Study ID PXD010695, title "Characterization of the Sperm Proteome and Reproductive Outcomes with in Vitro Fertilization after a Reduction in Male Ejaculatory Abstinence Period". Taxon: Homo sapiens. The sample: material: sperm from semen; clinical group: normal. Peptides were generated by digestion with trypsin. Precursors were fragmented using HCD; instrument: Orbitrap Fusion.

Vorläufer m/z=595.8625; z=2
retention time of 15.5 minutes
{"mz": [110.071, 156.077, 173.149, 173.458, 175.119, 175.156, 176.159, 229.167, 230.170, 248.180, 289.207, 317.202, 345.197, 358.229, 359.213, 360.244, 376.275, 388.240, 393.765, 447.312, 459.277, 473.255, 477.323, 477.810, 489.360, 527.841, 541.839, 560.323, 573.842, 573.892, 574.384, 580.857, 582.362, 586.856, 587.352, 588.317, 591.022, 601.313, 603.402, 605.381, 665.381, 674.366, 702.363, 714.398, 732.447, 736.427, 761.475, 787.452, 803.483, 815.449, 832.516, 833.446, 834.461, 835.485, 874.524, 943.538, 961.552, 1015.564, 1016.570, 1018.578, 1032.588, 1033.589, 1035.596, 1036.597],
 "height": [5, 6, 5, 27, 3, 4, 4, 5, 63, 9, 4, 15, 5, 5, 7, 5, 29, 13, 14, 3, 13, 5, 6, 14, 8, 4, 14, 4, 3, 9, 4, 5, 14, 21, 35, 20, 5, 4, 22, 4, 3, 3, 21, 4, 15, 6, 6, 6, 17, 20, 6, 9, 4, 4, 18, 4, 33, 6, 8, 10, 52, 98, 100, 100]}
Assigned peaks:
y1	376.275
y2	489.360
y3	603.402
y4	732.447
y5	803.483
y6	874.524
b1	317.202
b2	388.240
b3	459.277
b4	588.317
b5	702.363
b6	815.449
a1	289.207
a2	360.244
a4	560.323
a5	674.366
a6	787.452
precursor-H2O^2	586.856
precursor-NH3^2	587.352
cleaved tag	230.170
Interpretation: [TMT6plex]-SAAENLK[TMT6plex] [99%]
Modified residues: a TMT 6/10/11-plex tag on the N-terminus and a TMT 6/10/11-plex tag on K7
Formula: C46[13C]8H93N11[15N]2O16
Precursor mass error: +2.7 ppm
Intensity explained: 35%
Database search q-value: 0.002
Protein: Probable inactive peptidyl-prolyl cis-trans isomerase-like 6 (PPIL6, Q8IXY8)
Protein's organism: Homo sapiens
Neutral mass: 1189.710 Da